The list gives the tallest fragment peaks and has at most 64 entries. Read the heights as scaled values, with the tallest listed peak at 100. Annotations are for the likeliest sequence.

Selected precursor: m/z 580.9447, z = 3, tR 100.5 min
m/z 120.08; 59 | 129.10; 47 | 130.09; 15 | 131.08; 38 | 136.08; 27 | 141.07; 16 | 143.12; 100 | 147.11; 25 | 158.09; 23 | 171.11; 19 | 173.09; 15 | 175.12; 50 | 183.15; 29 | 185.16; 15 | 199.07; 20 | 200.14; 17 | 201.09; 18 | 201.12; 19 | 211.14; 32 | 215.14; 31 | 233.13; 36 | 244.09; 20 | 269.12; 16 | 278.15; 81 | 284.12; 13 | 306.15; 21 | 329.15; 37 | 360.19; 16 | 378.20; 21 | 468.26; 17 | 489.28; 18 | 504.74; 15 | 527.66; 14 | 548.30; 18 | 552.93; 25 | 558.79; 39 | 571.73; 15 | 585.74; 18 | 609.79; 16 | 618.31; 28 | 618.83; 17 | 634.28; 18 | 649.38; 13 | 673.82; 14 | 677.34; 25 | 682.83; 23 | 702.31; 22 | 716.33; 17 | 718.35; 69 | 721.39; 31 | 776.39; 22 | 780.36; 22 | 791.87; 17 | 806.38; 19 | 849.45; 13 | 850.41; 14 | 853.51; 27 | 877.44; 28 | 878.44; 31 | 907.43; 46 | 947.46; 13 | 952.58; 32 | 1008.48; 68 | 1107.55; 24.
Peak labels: {"y1+ +R": 175.12, "y4+ +MNK": 548.30, "y5+ +E": 677.34, "y6+ +E": 806.38, "y7+ +T": 907.43, "y8+ +T": 1008.48, "y8++": 504.74, "y9+ +V": 1107.55, "y10++ +Q": 618.31, "y11++ +E": 682.83, "y12++ +A": 718.35, "b2+ +[Carbamidomethyl]-TF": 306.15, "b5+ +AEQ": 634.28, "y1-NH3+": 158.09, "y10-NH3++": 609.79, "y11-H2O++": 673.82, "b6-NH3+": 716.33, "a1+": 131.08, "a2+": 278.15, "internal-AEQ": 329.15, "immonium F": 120.08}
Peptide call: [Carbamidomethyl]-TFAEQVTTEEMNKR
Match probability: 0.55

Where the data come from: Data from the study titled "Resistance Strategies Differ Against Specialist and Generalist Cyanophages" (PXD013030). The sample was digested using trypsin. MS instrument: Q Exactive | fragmentation: HCD.